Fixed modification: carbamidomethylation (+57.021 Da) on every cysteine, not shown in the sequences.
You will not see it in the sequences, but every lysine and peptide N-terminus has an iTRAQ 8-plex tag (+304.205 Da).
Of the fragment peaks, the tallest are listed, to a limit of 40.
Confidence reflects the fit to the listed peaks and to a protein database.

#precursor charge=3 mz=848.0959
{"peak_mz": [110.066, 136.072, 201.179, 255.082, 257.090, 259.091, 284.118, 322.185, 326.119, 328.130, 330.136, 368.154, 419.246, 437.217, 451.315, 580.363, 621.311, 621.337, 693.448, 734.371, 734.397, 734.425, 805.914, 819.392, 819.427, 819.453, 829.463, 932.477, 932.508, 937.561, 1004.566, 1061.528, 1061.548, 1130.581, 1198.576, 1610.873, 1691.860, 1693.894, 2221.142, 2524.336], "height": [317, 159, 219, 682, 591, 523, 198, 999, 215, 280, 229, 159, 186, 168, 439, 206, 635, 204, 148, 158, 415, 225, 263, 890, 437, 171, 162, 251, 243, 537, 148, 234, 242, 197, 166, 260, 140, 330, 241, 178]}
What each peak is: y2 (322.185) | y3 (437.217) | y7 (819.392) | y8 (932.477) | y9 (1061.528) | y10 (1198.576) | b1 (419.246) | b3 (621.311) | b4 (734.397) | b8 (1130.581) | b12^2+ (805.914) | b18 (2221.142) | b5-H2O (829.463) | int THE (368.154)
Sequence: NSDILPEGLTHELPVADDFR, good, 90%
Modifications: only the fixed ones
Molecular formula: C105[13C]7H176N29[15N]O37
From protein: Ubiquitin-like modifier-activating enzyme 5 (Ahy_B09g094609, A0A444XBY6)
Protein's organism: Arachis hypogaea
Neutral mass: 2541.266 Da
Stretches of unproven order: S2-D3, L5-G8, L9-T10, P14-D17, F19-R20

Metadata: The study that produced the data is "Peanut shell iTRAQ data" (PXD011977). The sample was sourced from Arachis hypogaea. Sample details: run type: fraction series; material: shell; extract: high-pH reversed-phase peptide fraction; itraq channels: mixed treatment conditions. The digesting enzyme was trypsin. Instrument for these spectra: TripleTOF 5600.